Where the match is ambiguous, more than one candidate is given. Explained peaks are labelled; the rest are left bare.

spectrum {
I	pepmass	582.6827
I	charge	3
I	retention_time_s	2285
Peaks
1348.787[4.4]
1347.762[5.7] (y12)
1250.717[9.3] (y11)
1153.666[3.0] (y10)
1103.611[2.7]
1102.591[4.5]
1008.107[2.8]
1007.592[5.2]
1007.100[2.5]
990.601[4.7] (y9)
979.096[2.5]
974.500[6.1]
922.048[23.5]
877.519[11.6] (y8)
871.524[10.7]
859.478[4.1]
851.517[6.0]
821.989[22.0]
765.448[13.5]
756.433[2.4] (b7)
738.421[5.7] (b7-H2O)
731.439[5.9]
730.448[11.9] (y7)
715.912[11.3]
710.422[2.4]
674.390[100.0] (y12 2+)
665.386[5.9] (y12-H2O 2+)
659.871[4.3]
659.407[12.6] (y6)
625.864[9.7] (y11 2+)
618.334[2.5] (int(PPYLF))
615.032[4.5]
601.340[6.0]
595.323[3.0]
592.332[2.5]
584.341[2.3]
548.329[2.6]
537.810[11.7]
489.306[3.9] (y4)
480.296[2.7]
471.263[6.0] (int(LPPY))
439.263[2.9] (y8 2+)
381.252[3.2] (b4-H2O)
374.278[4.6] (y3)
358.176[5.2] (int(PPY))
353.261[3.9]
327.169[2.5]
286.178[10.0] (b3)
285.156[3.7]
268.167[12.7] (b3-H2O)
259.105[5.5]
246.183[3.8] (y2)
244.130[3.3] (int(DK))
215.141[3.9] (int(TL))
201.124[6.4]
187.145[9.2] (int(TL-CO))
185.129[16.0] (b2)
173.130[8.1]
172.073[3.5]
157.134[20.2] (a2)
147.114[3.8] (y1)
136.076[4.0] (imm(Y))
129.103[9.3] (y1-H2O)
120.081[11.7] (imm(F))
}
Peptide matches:
  LATLPPYLFAGIDKVK 0.99
Modified residues: none; Error: +7.7 ppm; Matched intensity: 61%; Bond coverage: 13 of 15; Organism: Nitratidesulfovibrio vulgaris; Order not shown by the fragments: L1-A2, G11-I12

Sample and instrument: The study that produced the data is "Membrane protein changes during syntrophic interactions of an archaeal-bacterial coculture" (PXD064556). Species in the dataset: Nitratidesulfovibrio vulgaris str. Hildenborough and Methanococcus maripaludis S2. The sample: material: whole cells; medium: CCMA medium, anaerobic, 37 °C; time: stationary phase. The digest was prepared with trypsin. These are HCD spectra acquired on Orbitrap Exploris 480.